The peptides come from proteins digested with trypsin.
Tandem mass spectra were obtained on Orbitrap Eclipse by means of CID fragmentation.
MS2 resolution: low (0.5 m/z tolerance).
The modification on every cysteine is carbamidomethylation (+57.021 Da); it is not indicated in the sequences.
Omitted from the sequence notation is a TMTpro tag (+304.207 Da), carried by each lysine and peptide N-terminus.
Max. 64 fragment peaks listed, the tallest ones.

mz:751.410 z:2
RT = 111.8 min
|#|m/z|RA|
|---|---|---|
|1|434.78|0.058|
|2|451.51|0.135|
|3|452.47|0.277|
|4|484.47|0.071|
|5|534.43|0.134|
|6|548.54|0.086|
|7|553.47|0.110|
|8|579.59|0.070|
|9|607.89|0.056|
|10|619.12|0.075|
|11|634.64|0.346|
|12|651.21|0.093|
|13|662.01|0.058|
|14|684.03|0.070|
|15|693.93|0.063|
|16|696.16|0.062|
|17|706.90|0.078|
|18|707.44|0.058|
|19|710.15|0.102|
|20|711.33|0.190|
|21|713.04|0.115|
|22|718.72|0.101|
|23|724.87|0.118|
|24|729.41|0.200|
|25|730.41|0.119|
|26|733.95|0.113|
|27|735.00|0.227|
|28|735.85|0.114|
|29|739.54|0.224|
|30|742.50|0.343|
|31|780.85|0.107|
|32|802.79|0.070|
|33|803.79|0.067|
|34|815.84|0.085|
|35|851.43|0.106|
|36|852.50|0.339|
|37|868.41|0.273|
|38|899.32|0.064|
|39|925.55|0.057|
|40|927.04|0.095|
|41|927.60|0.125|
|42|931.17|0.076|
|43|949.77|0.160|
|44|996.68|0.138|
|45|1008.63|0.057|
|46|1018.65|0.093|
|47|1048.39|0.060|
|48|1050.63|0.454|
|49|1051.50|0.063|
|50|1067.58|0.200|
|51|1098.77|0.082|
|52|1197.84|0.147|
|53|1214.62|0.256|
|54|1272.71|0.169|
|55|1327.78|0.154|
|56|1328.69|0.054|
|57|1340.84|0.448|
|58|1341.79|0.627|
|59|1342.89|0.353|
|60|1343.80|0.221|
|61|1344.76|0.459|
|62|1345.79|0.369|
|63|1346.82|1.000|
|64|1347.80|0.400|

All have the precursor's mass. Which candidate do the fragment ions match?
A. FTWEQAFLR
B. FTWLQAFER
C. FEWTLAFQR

(A)

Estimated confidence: 99%
Fragment ions: 634.64: y5, 949.77: y7, 1050.63: y8, 452.47: b1, 553.47: b2, 739.54: b3, 868.41: b4, 996.68: b5, 1067.58: b6, 1214.62: b7, 1327.78: b8, 1197.84: b7-NH3, 711.33: a3, 742.50: p-H2O++, 1051.50: y8 iso1, 1328.69: b8 iso1